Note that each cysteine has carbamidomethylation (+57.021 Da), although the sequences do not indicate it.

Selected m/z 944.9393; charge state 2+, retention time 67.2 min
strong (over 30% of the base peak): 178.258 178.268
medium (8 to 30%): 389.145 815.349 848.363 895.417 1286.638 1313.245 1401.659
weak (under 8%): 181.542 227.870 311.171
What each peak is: 1286.638 y11, 1401.659 y12, 389.145 b3
Match: SWDVDPGICNLDEQLK
Certainty: low

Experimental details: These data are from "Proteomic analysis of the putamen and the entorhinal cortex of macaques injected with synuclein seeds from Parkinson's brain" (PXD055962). Recorded for this sample: organism: Papio (baboon). Proteins were subjected to digestion with trypsin. Instrument and fragmentation method: Orbitrap Fusion Lumos, HCD.